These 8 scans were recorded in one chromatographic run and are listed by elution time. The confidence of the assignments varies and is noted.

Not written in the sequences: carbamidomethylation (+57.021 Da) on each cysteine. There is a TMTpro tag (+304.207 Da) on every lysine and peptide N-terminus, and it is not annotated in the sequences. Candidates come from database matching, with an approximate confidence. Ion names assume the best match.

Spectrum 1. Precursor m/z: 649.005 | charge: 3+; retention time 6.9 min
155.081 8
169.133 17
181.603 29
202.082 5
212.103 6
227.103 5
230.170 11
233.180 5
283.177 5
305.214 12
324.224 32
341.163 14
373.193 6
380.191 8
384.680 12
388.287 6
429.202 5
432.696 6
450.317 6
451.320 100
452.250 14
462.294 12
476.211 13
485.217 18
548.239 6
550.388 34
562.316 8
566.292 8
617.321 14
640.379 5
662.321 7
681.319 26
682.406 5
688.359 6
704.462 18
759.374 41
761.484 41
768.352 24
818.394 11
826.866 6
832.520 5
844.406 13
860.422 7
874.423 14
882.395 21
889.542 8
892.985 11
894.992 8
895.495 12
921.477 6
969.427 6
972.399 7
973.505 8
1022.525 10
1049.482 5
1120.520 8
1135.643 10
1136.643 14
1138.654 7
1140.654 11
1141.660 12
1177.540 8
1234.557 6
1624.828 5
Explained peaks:
- 155.08: internal GP
- 202.08: internal SN
- 212.10: internal GGP
- 305.21: cleaved tag
- 324.22: y3^2
- 451.32: y1
- 452.25: b1
- 550.39: y2
- 566.29: b2
- 617.32: b3-CH4SO
- 681.32: b3
- 704.46: y4
- 761.48: y5
- 768.35: b4
- 818.39: b5-CH4SO
- 832.52: y6
- 882.40: b5
- 889.54: y7
- 969.43: b6
- 1049.48: b8-CH4SO
- 1120.52: b9-CH4SO
- 1177.54: b10-CH4SO
- 1234.56: b11-CH4SO
Putative peptide: M(ox)NDSNSSGAGGPVK - 0.99
Matched intensity: 50%
Protein: Ras-related protein Rab-8B (Rab8b, P61028)
Protein's organism: Mus musculus
Measured neutral mass: 1943.993 Da
Stretches of unproven order: none

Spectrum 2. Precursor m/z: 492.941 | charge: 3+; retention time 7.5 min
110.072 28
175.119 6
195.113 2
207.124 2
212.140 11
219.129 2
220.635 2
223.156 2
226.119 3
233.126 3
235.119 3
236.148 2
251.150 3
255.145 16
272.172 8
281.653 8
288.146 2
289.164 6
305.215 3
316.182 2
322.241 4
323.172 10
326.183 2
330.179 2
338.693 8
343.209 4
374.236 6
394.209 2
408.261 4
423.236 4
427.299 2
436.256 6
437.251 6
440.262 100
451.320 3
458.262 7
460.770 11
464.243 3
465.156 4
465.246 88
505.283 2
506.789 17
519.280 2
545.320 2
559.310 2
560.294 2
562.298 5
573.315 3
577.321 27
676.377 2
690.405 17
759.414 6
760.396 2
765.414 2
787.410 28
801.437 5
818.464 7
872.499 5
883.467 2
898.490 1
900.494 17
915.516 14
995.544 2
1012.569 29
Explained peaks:
- 110.07: immonium H
- 175.12: y1
- 195.11: internal PP
- 207.12: internal HP-CO
- 220.64: y4^2
- 223.16: internal LH-CO
- 226.12: internal PQ
- 235.12: internal HP
- 251.15: internal LH
- 255.15: y2-NH3
- 272.17: y2
- 289.16: y5^2
- 305.22: cleaved tag
- 323.17: internal PPQ
- 326.18: y3-NH3
- 343.21: y3
- 423.24: y4-NH3
- 436.26: internal PPQL
- 437.25: a1
- 440.26: y4
- 458.26: y8^2
- 465.25: b1
- 506.79: y9^2
- 519.28: b6^2
- 560.29: y5-NH3
- 562.30: b2
- 573.32: internal PPQLH
- 577.32: y5
- 690.41: y6
- 759.41: a4
- 787.41: b4
- 801.44: y7-NH3
- 818.46: y7
- 872.50: a5
- 883.47: b5-NH3
- 898.49: y8-NH3
- 900.49: b5
- 915.52: y8
- 995.54: y9-NH3
- 1012.57: y9
Putative peptide: CPPQLHPAPR - 0.99
Matched intensity: 85%
Protein: Insulin receptor substrate 1 (Irs1, P35569)
Protein's organism: Mus musculus
Measured neutral mass: 1475.801 Da
Stretches of unproven order: none

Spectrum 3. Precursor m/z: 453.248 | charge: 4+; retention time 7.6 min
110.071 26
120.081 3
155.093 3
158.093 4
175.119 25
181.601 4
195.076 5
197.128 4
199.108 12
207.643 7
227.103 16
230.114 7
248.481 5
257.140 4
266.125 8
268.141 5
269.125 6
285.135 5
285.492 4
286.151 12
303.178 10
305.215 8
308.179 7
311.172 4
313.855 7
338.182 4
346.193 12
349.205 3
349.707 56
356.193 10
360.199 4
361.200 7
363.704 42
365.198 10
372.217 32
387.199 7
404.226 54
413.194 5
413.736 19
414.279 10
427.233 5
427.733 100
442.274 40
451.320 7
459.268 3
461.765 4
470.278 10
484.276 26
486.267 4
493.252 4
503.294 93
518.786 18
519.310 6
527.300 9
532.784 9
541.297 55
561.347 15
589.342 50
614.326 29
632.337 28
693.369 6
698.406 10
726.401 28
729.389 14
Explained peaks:
- 110.07: immonium H
- 120.08: immonium F
- 158.09: y1-NH3
- 175.12: y1
- 199.11: internal PE-CO
- 227.10: internal PE
- 230.11: internal TQ
- 257.14: internal FH-CO
- 266.13: internal HQ
- 285.14: internal FH
- 285.49: b4^3
- 286.15: y2-NH3
- 303.18: y2
- 305.22: cleaved tag
- 356.19: y6-H2O^2
- 361.20: b6^3
- 363.70: b3^2
- 365.20: y6^2
- 387.20: y3-NH3
- 404.23: y3
- 413.19: internal FHQ
- 414.28: a1
- 427.73: b4^2
- 442.27: b1
- 484.28: b5^2
- 486.27: y4-NH3
- 493.25: internal HQLN
- 503.29: y4
- 532.78: b6-NH3^2
- 541.30: b6^2
- 561.35: a2
- 589.34: b2
- 614.33: y5-H2O
- 632.34: y5
- 698.41: a3
- 726.40: b3
- 729.39: y6
Putative peptide: HFHQLNPEVTQR - 0.99
Matched intensity: 76%
Protein: Polyamine-modulated factor 1 (Pmf1, Q9CPV5)
Protein's organism: Mus musculus
Measured neutral mass: 1808.963 Da
Stretches of unproven order: none

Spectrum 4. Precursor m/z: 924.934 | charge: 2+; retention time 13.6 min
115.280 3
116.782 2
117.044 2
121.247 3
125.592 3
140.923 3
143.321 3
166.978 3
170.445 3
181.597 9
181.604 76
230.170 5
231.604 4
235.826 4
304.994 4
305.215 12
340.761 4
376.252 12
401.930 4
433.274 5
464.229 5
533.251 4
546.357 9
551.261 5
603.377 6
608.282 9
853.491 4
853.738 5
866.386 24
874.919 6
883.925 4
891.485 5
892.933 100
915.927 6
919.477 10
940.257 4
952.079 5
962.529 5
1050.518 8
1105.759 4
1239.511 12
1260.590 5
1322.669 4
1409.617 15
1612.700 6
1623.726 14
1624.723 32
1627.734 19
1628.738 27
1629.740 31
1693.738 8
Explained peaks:
- 305.22: cleaved tag
- 376.25: b1
- 433.27: b2
- 464.23: y4
- 533.25: y5-H2O
- 546.36: b3
- 551.26: y5
- 603.38: b4
- 866.39: y8-CH4SO
- 891.49: a8
- 892.93: precursor-CH4SO^2
- 915.93: precursor-H2O^2
- 919.48: b8
- 1050.52: b9
- 1239.51: y13-CH4SO
- 1409.62: y15-CH4SO
Putative peptide: AGLGSGGDMTM(ox)SMTGR - 0.70; AGLGSGGDM(ox)TMSMTGR - 0.15
Protein: Coiled-coil domain-containing protein 9 (Ccdc9, Q8VC31)
Protein's organism: Mus musculus
Measured neutral mass: 1847.853 Da

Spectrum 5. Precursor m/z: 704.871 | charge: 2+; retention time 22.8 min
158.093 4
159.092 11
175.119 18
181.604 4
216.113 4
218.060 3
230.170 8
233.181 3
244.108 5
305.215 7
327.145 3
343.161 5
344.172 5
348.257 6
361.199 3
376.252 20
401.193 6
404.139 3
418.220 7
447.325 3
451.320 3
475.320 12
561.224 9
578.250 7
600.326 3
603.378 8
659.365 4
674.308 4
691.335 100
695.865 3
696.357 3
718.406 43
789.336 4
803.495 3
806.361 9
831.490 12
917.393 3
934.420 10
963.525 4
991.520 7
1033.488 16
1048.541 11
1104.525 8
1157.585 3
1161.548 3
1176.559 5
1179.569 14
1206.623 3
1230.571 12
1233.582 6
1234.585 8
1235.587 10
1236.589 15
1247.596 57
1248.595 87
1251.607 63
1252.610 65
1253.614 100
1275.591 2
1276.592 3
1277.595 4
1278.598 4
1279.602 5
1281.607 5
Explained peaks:
- 158.09: y1-NH3
- 159.09: immonium W
- 175.12: y1
- 305.22: cleaved tag
- 343.16: internal VQD
- 344.17: y2-NH3
- 348.26: a1
- 361.20: y2
- 376.25: b1
- 401.19: y3-NH3
- 404.14: internal CGW
- 418.22: y3
- 447.33: a2
- 475.32: b2
- 561.22: y4-NH3
- 578.25: y4
- 603.38: b3
- 674.31: y5-NH3
- 691.34: y5
- 695.87: precursor-H2O^2
- 696.36: precursor-NH3^2
- 718.41: b4
- 789.34: y6-NH3
- 803.50: a5
- 806.36: y6
- 831.49: b5
- 917.39: y7-NH3
- 934.42: y7
- 963.53: a6
- 991.52: b6
- 1033.49: y8
- 1048.54: b7
Putative peptide: AVQDLCGWR - 0.99
Matched intensity: 41%
Protein: Protein RCC2 (Rcc2, Q8BK67)
Protein's organism: Mus musculus
Measured neutral mass: 1407.727 Da
Stretches of unproven order: none

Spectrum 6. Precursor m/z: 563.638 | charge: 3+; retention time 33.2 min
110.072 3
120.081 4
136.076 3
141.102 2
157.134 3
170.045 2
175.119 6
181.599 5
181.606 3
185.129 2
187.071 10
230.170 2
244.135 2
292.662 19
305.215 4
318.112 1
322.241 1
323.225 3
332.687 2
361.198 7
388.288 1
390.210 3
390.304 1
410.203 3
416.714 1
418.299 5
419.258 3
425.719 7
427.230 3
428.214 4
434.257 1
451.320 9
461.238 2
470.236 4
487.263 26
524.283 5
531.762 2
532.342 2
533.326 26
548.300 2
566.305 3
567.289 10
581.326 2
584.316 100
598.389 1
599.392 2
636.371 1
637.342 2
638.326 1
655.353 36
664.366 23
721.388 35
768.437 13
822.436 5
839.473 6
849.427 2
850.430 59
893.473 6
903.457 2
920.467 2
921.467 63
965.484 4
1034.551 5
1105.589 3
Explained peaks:
- 157.13: internal AL-CO
- 175.12: y1
- 185.13: internal AL
- 187.07: internal GE
- 244.14: y4^2
- 292.66: y5^2
- 305.22: cleaved tag
- 318.11: internal MGE
- 390.21: y3
- 390.30: a1
- 410.20: internal PPSQ
- 418.30: b1
- 470.24: y4-NH3
- 487.26: y4
- 533.33: b2
- 566.31: y5-H2O
- 567.29: y5-NH3
- 584.32: y5
- 636.37: a3
- 637.34: y6-H2O
- 638.33: y6-NH3
- 655.35: y6
- 664.37: b3
- 721.39: b4
- 768.44: y7
- 822.44: a5
- 839.47: y8
- 850.43: b5
- 893.47: a6
- 903.46: b6-H2O
- 921.47: b6
- 1034.55: b7
- 1105.59: b8
Putative peptide: LDMGEALAPPSQR - 0.99
Matched intensity: 84%
Protein: Proline-, glutamic acid- and leucine-rich protein 1 (Pelp1, Q9DBD5)
Protein's organism: Mus musculus
Measured neutral mass: 1687.892 Da
Stretches of unproven order: S11-Q12

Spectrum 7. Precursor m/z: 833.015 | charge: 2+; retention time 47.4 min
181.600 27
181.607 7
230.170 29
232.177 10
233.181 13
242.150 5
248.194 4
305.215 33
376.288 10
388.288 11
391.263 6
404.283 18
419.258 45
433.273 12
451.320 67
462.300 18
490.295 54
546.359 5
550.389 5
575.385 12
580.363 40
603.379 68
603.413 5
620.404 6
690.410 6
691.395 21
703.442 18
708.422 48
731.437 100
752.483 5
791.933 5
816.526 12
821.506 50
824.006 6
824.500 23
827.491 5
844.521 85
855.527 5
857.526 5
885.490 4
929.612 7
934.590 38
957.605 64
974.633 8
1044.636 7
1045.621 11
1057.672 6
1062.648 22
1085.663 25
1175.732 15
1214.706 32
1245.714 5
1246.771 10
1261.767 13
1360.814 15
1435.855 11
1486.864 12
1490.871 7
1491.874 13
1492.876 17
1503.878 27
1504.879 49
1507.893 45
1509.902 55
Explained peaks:
- 242.15: internal LQ
- 305.22: cleaved tag
- 391.26: a1
- 419.26: b1
- 451.32: y1
- 462.30: a2
- 490.30: b2
- 575.39: a3
- 580.36: y2
- 603.38: b3
- 690.41: y3-H2O
- 691.40: y3-NH3
- 703.44: a4
- 708.42: y3
- 731.44: b4
- 816.53: a5
- 821.51: y4
- 824.01: precursor-H2O^2
- 824.50: precursor-NH3^2
- 827.49: b5-NH3
- 844.52: b5
- 929.61: a6
- 934.59: y5
- 957.61: b6
- 1044.64: y6-H2O
- 1045.62: y6-NH3
- 1057.67: a7
- 1062.65: y6
- 1085.66: b7
- 1175.73: y7
- 1214.71: b8
- 1246.77: y8
Putative peptide: NALQLLQEK - 0.99
Matched intensity: 67%
Protein: CST complex subunit STN1 (Stn1, Q8K2X3)
Protein's organism: Mus musculus
Measured neutral mass: 1664.015 Da
Stretches of unproven order: none

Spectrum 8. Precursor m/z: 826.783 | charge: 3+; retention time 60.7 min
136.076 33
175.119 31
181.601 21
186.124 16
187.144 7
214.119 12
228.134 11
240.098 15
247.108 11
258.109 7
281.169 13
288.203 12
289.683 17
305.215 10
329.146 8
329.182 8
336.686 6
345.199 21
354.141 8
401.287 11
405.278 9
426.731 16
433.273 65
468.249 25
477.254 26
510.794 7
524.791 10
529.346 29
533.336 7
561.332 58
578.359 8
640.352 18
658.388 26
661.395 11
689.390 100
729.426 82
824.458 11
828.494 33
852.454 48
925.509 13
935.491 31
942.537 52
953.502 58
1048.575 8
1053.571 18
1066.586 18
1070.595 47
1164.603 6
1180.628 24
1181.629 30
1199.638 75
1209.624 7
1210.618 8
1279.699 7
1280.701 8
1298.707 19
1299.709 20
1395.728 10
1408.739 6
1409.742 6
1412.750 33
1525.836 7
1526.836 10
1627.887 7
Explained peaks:
- 136.08: immonium Y
- 175.12: y1
- 186.12: internal NV-CO
- 214.12: internal NV
- 228.13: internal LN
- 240.10: internal EQ-H2O
- 258.11: internal EQ
- 288.20: y2
- 305.22: cleaved tag
- 329.15: internal AEQ
- 329.18: internal TLN
- 401.29: y3
- 405.28: a1
- 433.27: b1
- 529.35: y4
- 533.34: a2
- 561.33: b2
- 658.39: y5
- 661.40: a3
- 689.39: b3
- 729.43: y6
- 824.46: a4
- 828.49: y7
- 852.45: b4
- 925.51: y8-NH3
- 935.49: b5-H2O
- 942.54: y8
- 953.50: b5
- 1048.58: b6-H2O
- 1053.57: y9-NH3
- 1066.59: b6
- 1070.60: y9
- 1180.63: b7
- 1181.63: y10-H2O
- 1199.64: y10
- 1279.70: b8
- 1280.70: y11-H2O
- 1298.71: y11
- 1299.71: y11 iso1
- 1395.73: y12-NH3
- 1408.74: b9
- 1409.74: b9 iso1
- 1412.75: y12
- 1525.84: y13
- 1526.84: y13 iso1
Putative peptide: QQQYTLNVEQNVAEQLLR - 0.99
Matched intensity: 83%
Measured neutral mass: 2477.327 Da
Stretches of unproven order: none

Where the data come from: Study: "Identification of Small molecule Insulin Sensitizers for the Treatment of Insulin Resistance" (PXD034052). Biological source: Mus musculus. Experimental condition: multiplex: pooled TMTpro-16plex channels of mixed experimental conditions. Digestion: trypsin. Instrument: Orbitrap Eclipse (fragmentation by HCD).